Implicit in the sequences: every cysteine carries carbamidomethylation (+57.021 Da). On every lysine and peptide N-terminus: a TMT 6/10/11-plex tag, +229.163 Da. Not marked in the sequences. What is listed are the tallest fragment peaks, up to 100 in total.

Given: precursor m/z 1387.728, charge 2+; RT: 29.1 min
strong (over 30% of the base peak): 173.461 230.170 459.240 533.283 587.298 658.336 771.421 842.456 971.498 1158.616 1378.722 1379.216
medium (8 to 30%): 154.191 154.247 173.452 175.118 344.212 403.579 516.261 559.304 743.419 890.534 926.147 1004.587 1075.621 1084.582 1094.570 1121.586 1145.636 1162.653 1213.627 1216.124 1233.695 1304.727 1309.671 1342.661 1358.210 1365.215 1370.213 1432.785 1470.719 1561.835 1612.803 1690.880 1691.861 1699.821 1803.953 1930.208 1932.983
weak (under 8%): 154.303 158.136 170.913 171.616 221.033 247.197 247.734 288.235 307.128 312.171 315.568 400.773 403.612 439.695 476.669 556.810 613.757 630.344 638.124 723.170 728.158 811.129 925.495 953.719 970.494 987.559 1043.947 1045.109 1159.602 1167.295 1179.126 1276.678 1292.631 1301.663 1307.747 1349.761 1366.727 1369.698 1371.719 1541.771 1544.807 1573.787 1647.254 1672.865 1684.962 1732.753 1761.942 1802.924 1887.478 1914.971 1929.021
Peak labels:
ion	m/z
y1 +R	175.118
y4 +PNF	533.283
y5 +K	890.534
y6 +N	1004.587
y7 +A	1075.621
y8 +S	1162.653
y9 +A	1233.695
y10 +A	1304.727
y11 +Q	1432.785
y12 +E	1561.835
y13 +E	1690.880
y14 +L	1803.953
y15 +E	1932.983
y18++ +ALA	1094.570
y20++ +GA	1158.616
y21++ +D	1216.124
b1 +N	344.212
b2 +D	459.240
b3 +G	516.261
b4 +A	587.298
b5 +A	658.336
b6 +L	771.421
b7 +A	842.456
b8 +E	971.498
b9 +L	1084.582
b10 +E	1213.627
b11 +E	1342.661
b12 +Q	1470.719
b13 +A	1541.771
b14 +A	1612.803
b15 +S	1699.821
b18++ +ANK	1121.586
y6-NH3	987.559
y8-NH3	1145.636
y12-NH3	1544.807
y13-H2O	1672.865
y15-H2O	1914.971
a4	559.304
a5	630.344
parent-H2O++	1378.722
parent-NH3++	1379.216
intact tag	230.170
Rank 1: NDGAALAELEEQAASANKPNFR, very high, 99%
Molecular formula: C113[13C]8H194N32[15N]2O40
Theoretical neutral mass: 2773.4401 Da
Cleavages seen: 19 of 21
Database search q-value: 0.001
Source protein: A-kinase anchor protein 4 (AKAP4, Q5JQC9)
Position in protein: 716-737
Taxon: Homo sapiens
Neutral mass: 2773.441 Da
Cleavage: one end was not made by the enzyme
Order not shown by the fragments: P19-F21

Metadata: The sample was obtained from Homo sapiens. Experimental condition: material: sperm from semen; clinical group: normal. Proteolysis was carried out with trypsin. Precursors were fragmented using HCD; instrument: Orbitrap Fusion.